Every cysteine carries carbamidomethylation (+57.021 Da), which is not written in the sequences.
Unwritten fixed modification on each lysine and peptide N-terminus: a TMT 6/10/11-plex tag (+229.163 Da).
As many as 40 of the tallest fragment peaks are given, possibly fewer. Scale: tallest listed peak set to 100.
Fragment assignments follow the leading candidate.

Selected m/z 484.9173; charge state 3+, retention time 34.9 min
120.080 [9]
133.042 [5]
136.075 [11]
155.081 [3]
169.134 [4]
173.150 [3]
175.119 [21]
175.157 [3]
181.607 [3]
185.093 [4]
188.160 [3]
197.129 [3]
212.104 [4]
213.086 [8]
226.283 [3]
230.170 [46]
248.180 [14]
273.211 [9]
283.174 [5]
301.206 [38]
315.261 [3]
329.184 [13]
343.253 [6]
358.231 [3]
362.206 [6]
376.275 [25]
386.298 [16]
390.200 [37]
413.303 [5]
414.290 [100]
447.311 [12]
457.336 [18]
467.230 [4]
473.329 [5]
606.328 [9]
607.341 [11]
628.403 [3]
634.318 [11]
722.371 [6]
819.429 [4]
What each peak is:
376.275 → y1 +K
447.311 → y2 +A
607.341 → y3 +C
722.371 → y4 +D
819.429 → y5 +P
390.200 → b1 +C
634.318 → b3 +PF
362.206 → a1
606.328 → a3
120.080 → imm(F)
133.042 → imm(C(cam))
230.170 → intact tag
Best match: CPFPDCAK
How sure: 99%
Theoretical neutral mass: 1451.7307 Da | Precursor mass error: -0.4 ppm | Bonds covered: 6 of 7 | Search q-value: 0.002 | Protein match: Krueppel-like factor 16 (KLF16, Q9BXK1) | Species: Homo sapiens | Measured neutral mass: 1451.730 Da | Order taken from the database: P2-F3

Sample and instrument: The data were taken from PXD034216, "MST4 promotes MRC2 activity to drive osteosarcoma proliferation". Derived from Homo sapiens. Experimental condition: strain: SaOS-2; material: osteosarcoma cells; tmt mix: MST4 overexpression and empty vector control, three replicates each. Cleavage enzyme: trypsin. The spectra come from Orbitrap Fusion, and fragmentation was by HCD.